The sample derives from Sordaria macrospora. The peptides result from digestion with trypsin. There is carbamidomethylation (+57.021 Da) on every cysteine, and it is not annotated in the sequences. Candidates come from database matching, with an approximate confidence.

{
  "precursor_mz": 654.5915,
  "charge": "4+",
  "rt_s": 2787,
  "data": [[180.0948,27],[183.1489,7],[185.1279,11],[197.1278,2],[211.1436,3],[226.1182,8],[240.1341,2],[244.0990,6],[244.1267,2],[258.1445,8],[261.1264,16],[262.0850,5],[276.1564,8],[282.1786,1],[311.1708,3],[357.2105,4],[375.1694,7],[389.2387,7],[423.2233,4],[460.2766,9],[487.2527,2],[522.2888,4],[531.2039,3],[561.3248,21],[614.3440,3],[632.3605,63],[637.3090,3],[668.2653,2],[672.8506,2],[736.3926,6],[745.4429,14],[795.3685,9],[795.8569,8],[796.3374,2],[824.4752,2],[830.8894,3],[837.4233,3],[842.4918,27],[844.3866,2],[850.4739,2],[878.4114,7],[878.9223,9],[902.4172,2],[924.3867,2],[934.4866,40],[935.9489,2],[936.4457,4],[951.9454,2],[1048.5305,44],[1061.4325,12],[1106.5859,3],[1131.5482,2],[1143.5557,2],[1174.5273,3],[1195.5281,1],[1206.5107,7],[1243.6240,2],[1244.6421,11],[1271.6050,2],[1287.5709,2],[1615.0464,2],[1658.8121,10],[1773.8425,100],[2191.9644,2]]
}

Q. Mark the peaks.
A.
276.1564  y2 +EK
389.2387  y3 +L
460.2766  y4 +A
561.3248  y5 +T
632.3605  y6 +A
745.4429  y7 +L
842.4918  y8 +P
185.1279  b2 +LA
487.2527  b5 +SSQ
850.4739  b8 +LLH
1106.5859  b10 +QQ
672.8506  b12++ +HT
1658.8121  b16
1773.8425  b17 +D
935.9489  b18++ +P
258.1445  y2-H2O
614.3440  y6-H2O
824.4752  y8-H2O
878.4114  b17-H2O++
878.9223  b17-NH3++
183.1489  internal PL-CO
211.1436  internal PL
226.1182  internal ATA-H2O
244.1267  internal ATA
282.1786  internal PLA
357.2105  internal LATA

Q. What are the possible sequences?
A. {"LASSQLLHQQHTGAGEDPLATALEK": "very high, 99%"}

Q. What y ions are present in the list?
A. y2, y3, y4, y5, y6, y7 and y8.

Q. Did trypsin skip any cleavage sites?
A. None were missed.

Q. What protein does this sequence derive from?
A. BAR domain-containing protein (SMACR_12585, A0A8S9A0N5), residues 134 to 158.

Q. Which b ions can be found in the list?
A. b2, b5, b8, b10, b12, b16, b17 and b18.